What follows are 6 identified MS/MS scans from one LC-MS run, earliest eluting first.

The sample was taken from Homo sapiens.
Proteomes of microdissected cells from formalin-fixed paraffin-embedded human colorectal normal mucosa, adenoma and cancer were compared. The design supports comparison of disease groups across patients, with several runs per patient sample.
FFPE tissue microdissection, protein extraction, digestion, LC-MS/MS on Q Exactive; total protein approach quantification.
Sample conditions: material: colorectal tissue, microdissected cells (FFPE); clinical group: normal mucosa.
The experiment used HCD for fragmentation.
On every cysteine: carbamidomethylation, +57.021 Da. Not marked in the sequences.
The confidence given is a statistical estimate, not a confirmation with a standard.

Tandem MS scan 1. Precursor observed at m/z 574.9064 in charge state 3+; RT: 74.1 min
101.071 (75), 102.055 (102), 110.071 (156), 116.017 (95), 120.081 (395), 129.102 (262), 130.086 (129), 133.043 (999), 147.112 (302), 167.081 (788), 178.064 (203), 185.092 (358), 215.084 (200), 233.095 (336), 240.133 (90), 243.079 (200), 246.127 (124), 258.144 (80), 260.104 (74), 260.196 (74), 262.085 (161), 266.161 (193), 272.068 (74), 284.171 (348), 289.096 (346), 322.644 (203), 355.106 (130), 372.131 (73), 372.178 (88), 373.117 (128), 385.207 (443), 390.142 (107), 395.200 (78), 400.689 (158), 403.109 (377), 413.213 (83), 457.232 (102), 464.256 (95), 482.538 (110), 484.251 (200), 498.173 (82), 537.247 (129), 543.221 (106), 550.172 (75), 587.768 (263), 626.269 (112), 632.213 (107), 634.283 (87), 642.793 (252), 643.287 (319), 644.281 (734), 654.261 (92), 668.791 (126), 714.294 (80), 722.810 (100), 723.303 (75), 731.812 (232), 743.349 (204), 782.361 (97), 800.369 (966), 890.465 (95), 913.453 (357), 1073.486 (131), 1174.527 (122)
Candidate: EMCQTCLGVCAEHK
Posterior probability: 0.99
Peak annotations: y(1) (147.112) | y(2) (284.171) | y(3) (413.213) | y(4) (484.251) | y(5) (644.281) | y(5)++ (322.644) | y(6) (743.349) | y(6)++ (372.178) | y(7) (800.369) | y(7)++ (400.689) | y(8) (913.453) | y(8)++ (457.232) | y(9) (1073.486) | y(9)++ (537.247) | y(10) (1174.527) | y(10)++ (587.768) | y(12)++ (731.812) | y(1)-H2O (129.102) | y(1)-NH3 (130.086) | y(2)-H2O (266.161) | y(3)-H2O (395.200) | y(5)-H2O (626.269) | y(7)-H2O (782.361) | y(11)-H2O++ (642.793) | y(11)-NH3++ (643.287) | y(12)-H2O++ (722.810) | y(12)-NH3++ (723.303) | b(2)-H2O (243.079) | b(3)-H2O (403.109) | b(5)-H2O (632.213) | a(1) (102.055) | a(2) (233.095) | int(VC) (260.104) | int(TC) (262.085) | int(CQ) (289.096) | int(CQT-H2O) (372.131) | int(CQT) (390.142) | int(CAEH) (498.173) | int(CQTC) (550.172) | immonium Q (101.071) | immonium H (110.071) | immonium C(cam) (133.043)

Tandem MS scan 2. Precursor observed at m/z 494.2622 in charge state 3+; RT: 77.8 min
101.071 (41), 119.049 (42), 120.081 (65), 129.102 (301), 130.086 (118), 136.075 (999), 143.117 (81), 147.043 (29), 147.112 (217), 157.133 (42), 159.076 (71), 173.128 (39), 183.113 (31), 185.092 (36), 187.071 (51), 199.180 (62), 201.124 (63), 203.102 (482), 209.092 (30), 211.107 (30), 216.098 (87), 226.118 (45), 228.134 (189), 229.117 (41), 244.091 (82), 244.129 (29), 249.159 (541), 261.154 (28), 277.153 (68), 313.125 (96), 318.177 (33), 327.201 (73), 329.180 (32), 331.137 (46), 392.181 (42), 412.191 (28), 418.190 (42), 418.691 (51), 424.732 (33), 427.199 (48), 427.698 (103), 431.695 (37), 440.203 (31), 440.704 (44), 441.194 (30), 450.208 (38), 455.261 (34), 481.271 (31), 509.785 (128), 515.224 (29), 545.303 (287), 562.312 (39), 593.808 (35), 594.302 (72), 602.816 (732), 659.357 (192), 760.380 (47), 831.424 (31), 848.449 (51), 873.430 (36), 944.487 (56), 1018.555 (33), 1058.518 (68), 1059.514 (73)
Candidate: YLDAGLARTTTGNK
Posterior probability: 0.99
Peak annotations: y(1) (147.112) | y(2) (261.154) | y(3) (318.177) | y(8) (848.449) | y(8)++ (424.732) | y(9)++ (481.271) | y(10) (1018.555) | y(10)++ (509.785) | y(11)++ (545.303) | y(12)++ (602.816) | y(13)++ (659.357) | b(2) (277.153) | b(3) (392.181) | y(1)-H2O (129.102) | y(1)-NH3 (130.086) | y(2)-NH3 (244.129) | y(8)-NH3 (831.424) | y(12)-H2O++ (593.808) | y(12)-NH3++ (594.302) | b(9)-NH3 (944.487) | a(2) (249.159) | int(TG) (159.076) | int(TT-H2O) (185.092) | int(DA) (187.071) | int(LD-CO) (201.124) | int(TT) (203.102) | int(LD) (229.117) | int(DAG) (244.091) | immonium Y (136.075)

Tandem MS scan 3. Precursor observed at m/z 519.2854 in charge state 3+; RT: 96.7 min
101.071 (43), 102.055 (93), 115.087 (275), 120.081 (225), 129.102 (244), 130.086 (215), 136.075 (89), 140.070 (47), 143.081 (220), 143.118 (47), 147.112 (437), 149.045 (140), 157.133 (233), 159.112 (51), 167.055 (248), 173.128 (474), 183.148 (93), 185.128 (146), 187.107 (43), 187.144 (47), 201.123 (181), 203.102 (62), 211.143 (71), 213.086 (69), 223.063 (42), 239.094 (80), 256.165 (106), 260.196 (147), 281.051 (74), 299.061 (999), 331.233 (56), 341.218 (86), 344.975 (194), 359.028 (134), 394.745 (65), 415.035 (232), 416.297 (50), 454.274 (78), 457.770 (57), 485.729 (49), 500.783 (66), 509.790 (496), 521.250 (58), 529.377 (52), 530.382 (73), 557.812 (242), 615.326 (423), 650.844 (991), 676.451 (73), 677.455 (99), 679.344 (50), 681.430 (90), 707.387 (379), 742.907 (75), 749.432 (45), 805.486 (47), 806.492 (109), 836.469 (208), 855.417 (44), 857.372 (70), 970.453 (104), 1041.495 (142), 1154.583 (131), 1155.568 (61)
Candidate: AAIADAEQRGELAIK
Posterior probability: 0.99
Peak annotations: y(1) (147.112) | y(2) (260.196) | y(3) (331.233) | y(8)++ (457.770) | y(10)++ (557.812) | y(11)++ (615.326) | y(12)++ (650.844) | y(13)++ (707.387) | y(14)++ (742.907) | b(2) (143.081) | b(3) (256.165) | y(1)-H2O (129.102) | y(1)-NH3 (130.086) | a(2) (115.087) | immonium Q (101.071) | immonium E (102.055)

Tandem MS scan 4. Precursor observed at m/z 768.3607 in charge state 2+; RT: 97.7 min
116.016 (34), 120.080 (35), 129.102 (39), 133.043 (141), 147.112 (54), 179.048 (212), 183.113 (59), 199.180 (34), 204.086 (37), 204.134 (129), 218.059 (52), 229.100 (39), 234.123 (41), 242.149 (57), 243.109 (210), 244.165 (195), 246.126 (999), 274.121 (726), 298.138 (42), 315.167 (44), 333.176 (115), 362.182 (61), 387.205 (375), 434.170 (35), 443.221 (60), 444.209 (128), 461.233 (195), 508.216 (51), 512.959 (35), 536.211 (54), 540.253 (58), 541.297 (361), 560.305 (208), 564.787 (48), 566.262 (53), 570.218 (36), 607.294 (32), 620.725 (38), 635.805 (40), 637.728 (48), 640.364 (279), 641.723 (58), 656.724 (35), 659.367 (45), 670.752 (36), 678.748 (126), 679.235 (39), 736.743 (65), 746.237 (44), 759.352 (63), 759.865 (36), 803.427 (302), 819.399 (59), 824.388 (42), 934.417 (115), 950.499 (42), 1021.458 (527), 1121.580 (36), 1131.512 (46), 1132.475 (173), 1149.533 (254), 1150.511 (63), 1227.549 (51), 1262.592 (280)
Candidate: CLLQSDCVVQEGK
Posterior probability: 0.99
Peak annotations: y(1) (147.112) | y(2) (204.134) | y(3) (333.176) | y(4) (461.233) | y(5) (560.305) | y(6) (659.367) | y(7) (819.399) | y(8) (934.417) | y(9) (1021.458) | y(11) (1262.592) | b(2) (274.121) | b(3) (387.205) | y(1)-H2O (129.102) | y(3)-H2O (315.167) | y(4)-H2O (443.221) | y(4)-NH3 (444.209) | y(10)-H2O (1131.512) | y(10)-H2O++ (566.262) | a(1) (133.043) | a(2) (246.126) | parent-H2O++ (759.352) | int(LQ) (242.149)

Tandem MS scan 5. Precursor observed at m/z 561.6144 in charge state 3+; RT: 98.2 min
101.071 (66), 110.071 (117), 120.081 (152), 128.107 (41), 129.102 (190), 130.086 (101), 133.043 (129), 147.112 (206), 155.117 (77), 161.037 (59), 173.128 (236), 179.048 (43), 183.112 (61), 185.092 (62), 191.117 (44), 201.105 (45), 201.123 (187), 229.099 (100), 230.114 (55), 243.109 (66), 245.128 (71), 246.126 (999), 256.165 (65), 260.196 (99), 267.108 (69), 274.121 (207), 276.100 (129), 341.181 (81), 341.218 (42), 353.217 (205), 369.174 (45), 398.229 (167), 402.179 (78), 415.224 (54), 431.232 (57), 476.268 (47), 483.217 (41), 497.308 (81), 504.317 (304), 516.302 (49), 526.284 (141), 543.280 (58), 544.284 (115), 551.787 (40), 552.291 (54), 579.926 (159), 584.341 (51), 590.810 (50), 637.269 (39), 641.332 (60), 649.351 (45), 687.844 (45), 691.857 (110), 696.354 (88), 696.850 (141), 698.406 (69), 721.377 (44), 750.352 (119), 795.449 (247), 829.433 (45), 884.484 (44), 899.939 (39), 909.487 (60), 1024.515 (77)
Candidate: CIQTGVDNPGHPFIK
Posterior probability: 0.99
Peak annotations: y(1) (147.112) | y(2) (260.196) | y(4) (504.317) | y(7) (795.449) | y(7)++ (398.229) | y(8) (909.487) | y(9) (1024.515) | y(11)++ (590.810) | y(12)++ (641.332) | b(2) (274.121) | b(3) (402.179) | y(1)-H2O (129.102) | y(1)-NH3 (130.086) | y(13)-H2O++ (696.354) | y(13)-NH3++ (696.850) | a(1) (133.043) | a(2) (246.126) | int(QT) (230.114) | int(PF) (245.128) | immonium Q (101.071) | immonium H (110.071) | immonium F (120.081)

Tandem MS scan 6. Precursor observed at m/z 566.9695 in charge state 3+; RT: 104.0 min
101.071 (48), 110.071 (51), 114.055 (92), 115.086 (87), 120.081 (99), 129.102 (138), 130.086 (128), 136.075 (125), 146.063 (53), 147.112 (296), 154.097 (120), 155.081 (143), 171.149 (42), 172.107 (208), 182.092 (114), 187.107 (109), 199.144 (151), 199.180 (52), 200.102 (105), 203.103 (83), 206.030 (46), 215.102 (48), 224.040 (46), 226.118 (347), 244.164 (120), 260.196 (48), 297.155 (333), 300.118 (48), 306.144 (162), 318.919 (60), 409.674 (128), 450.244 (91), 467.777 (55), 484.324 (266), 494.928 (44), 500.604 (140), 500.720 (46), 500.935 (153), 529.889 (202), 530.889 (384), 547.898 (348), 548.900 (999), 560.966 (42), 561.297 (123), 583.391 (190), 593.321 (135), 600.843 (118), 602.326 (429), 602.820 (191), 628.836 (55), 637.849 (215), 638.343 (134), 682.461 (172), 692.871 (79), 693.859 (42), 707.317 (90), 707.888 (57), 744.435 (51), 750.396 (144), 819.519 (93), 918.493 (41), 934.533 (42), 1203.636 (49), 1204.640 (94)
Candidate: QAPQAPGDN(deam)HVVPVLR
Posterior probability: 0.99
Peak annotations: y(4) (484.324) | y(5) (583.391) | y(6) (682.461) | y(7) (819.519) | y(8) (934.533) | y(8)++ (467.777) | y(11) (1203.636) | y(11)++ (602.326) | y(12)++ (637.849) | y(14)++ (750.396) | y(14)+++ (500.604) | b(2) (200.102) | b(3) (297.155) | y(11)-H2O++ (593.321) | y(12)-H2O++ (628.836) | y(13)-H2O++ (692.871) | b(2)-H2O (182.092) | a(1) (101.071) | a(2) (172.107) | parent-H2O+++ (560.966) | parent-NH3+++ (561.297) | int(APG) (226.118) | immonium H (110.071) | y(14)+++ 13C (500.935)